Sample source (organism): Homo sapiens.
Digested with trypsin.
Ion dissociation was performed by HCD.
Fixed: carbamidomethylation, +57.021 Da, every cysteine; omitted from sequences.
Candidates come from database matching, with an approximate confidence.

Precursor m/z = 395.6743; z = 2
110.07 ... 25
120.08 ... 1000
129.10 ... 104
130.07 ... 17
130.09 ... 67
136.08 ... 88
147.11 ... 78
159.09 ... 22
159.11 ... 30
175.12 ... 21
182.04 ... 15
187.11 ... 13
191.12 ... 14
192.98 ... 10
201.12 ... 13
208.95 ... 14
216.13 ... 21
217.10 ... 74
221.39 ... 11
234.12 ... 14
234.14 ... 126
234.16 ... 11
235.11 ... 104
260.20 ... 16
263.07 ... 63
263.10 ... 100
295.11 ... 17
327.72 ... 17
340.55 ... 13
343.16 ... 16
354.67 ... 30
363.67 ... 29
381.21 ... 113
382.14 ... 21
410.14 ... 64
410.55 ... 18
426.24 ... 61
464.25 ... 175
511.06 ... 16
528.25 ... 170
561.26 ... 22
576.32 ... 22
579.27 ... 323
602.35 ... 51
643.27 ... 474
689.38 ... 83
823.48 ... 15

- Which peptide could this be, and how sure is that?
  FDM[Oxidation]FSK
Confidence: 99%

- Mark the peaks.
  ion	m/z
F immonium	120.08
y(1)-H2O	129.10
y(1)-NH3	130.09
y(1)	147.11
y(2)-H2O	216.13
y(2)	234.14
a(2)	235.11
int. DM[Oxidation]	263.07
b(2)	263.10
int. M[Oxidation]F	295.11
prec-CH4SO++	363.67
y(3)	381.21
a(3)	382.14
b(3)	410.14
y(4)-CH4SO	464.25
y(4)	528.25
y(5)-CH4SO	579.27
y(5)	643.27

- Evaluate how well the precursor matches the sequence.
  We calculate m/z 395.6756, so the error is -3.4 ppm.

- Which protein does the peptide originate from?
  Phospholipid hydroperoxide glutathione peroxidase GPX4 (GPX4, P36969), residues 127 to 132.